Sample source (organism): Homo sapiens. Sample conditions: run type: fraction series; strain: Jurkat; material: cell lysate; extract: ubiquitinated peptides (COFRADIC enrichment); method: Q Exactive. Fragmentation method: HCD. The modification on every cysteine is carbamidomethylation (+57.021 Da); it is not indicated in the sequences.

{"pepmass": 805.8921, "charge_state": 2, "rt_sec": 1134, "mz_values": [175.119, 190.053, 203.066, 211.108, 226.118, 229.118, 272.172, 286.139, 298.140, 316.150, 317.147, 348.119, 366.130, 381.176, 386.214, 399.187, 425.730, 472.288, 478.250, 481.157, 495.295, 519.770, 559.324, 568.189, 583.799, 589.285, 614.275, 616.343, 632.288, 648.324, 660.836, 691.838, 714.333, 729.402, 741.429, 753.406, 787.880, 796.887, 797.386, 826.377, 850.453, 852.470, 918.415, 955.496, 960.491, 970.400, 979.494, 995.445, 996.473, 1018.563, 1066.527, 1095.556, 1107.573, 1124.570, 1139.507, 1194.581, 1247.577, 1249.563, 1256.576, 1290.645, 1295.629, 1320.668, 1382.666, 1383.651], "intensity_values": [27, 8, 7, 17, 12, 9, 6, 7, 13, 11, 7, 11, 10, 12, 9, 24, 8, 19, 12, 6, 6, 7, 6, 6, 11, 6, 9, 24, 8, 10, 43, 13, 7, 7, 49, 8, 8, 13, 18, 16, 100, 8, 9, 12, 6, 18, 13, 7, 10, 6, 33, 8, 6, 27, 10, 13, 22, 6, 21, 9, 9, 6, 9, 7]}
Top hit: (+42.01)-SVSTQSEPHGSPISR - 99%
Modified residues: acetylation on the N-terminus | Formula: C66H107N21O26 | Calculated monoisotopic mass: 1609.7696 Da | Precursor mass error: +0.0 ppm | Intensity explained: 50% | Taxon: Homo sapiens | Neutral mass: 1609.770 Da | Order not shown by the fragments: S1-V2, P12-S14
Annotated peaks:
175.119 → y1
472.288 → y4
559.324 → y5
616.343 → y6
753.406 → y7
850.453 → y8
425.730 → y8^2
979.494 → y9
1066.527 → y10
1194.581 → y11
1295.629 → y12
648.324 → y12^2
1382.666 → y13
691.838 → y13^2
229.118 → b2
316.150 → b3
632.288 → b6
995.445 → b9
1139.507 → b11
589.285 → y11-NH3^2
211.108 → b2-H2O
298.140 → b3-H2O
399.187 → b4-H2O
614.275 → b6-H2O
796.887 → precursor-H2O^2
797.386 → precursor-NH3^2
317.147 → internal STQ